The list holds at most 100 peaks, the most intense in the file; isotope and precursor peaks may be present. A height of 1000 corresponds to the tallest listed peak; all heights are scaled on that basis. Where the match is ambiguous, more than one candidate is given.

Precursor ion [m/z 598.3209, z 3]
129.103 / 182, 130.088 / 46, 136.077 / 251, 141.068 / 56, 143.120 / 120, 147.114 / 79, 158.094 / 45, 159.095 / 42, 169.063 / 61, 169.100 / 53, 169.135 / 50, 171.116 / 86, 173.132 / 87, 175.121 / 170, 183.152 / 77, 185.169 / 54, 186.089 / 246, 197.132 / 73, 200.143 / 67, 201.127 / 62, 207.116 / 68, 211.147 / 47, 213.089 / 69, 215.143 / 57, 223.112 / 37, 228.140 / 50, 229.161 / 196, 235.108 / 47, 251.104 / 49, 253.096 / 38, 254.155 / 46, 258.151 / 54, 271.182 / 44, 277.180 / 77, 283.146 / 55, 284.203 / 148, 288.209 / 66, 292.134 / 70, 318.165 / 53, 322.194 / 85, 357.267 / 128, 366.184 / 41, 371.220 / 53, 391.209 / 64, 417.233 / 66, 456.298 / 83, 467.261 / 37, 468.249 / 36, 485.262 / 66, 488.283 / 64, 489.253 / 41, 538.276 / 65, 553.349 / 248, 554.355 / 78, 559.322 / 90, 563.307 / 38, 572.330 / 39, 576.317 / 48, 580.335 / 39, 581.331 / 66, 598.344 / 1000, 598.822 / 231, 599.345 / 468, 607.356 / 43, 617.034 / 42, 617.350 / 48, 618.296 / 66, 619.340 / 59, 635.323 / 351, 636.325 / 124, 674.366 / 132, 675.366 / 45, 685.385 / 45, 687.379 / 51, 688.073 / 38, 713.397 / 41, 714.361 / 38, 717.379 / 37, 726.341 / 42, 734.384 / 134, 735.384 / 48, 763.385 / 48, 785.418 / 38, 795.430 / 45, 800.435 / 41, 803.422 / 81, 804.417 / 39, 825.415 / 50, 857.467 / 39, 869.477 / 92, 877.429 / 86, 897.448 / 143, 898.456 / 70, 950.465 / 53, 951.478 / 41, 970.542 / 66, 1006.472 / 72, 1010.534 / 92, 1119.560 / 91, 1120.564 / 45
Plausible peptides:
- GLIVYQLENQPSEFR, 99%
Modifications: none; Monoisotopic mass: 1791.9155 Da; Precursor mass error: +14.1 ppm; Bond coverage: 9 of 14; Protein: mRNA export factor RAE1 (RAE1, P78406); Taxon: Homo sapiens; Measured neutral mass: 1791.941 Da; Order not fixed by the main ion series: G1-L2, V4-Q6, P11-E13
Peak assignments: y1+ (175.121); y2+ (322.194); y5+ (635.323); y5++ (318.165); y6+ (763.385); y7+ (877.429); y8+ (1006.472); y9+ (1119.560); b2+ (171.116); b3+ (284.203); y1-NH3+ (158.094); y5-NH3+ (618.296); a2+ (143.120); immonium Y (136.077); y5+ M+1 (636.325); y9+ M+1 (1120.564)

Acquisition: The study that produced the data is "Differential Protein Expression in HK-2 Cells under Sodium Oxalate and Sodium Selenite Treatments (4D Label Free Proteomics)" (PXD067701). organism=Homo sapiens. The sample: strain: HK-2; material: cells. Protease for the digest: trypsin. Fragment spectra were generated by HCD and measured on Q Exactive.